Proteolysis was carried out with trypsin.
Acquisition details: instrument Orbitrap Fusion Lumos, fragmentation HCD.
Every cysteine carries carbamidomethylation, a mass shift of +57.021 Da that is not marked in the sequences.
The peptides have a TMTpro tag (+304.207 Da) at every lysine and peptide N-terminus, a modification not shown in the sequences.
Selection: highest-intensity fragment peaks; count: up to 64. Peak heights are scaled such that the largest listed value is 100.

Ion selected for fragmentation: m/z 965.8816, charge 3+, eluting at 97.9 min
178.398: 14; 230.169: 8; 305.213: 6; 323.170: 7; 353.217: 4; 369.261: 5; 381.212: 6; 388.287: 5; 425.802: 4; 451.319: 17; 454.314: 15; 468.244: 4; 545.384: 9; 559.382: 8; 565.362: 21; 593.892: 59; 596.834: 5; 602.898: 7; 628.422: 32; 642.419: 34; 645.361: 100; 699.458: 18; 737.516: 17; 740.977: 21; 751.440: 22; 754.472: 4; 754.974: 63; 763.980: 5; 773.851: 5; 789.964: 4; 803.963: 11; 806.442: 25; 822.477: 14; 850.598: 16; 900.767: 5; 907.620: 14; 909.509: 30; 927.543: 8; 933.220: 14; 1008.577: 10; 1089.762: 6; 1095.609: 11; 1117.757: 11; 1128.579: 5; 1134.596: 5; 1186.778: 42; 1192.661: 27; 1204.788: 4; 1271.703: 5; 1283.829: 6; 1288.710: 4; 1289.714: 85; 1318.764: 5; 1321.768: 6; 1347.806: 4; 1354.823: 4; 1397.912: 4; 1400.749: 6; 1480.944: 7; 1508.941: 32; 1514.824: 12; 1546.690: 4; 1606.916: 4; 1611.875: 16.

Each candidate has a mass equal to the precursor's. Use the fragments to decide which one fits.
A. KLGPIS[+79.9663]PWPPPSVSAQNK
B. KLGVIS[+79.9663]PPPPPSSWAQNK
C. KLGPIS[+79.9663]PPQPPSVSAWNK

Answer: C, KLGPIS[+79.9663]PPQPPSVSAWNK. Matched b and y ions stand at 13 for A, 8 for B and 24 for C.

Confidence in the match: near certain, 99%
Assigned peaks: 451.319 y1; 565.362 y2; 751.440 y3; 822.477 y4; 909.509 y5; 1008.577 y6; 1095.609 y7; 1192.661 y8; 596.834 y8^2; 1289.714 y9; 645.361 y9^2; 1514.824 y11; 1611.875 y12; 806.442 y12^2; 737.516 b1; 369.261 b1^2; 850.598 b2; 425.802 b2^2; 907.620 b3; 454.314 b3^2; 1117.757 b5; 559.382 b5^2; 1606.916 b9; 803.963 b9^2; 1271.703 y9-H2O; 1400.749 y10-NH3; 1186.778 b6-H3PO4; 593.892 b6-H3PO4^2; 1283.829 b7-H3PO4; 642.419 b7-H3PO4^2; 1508.941 b9-H3PO4; 754.974 b9-H3PO4^2; 1089.762 a5; 933.220 prec-H3PO4^3; 323.170 internal PPQ; 381.212 internal PPSV; 468.244 internal PPSVS; 305.213 tag ion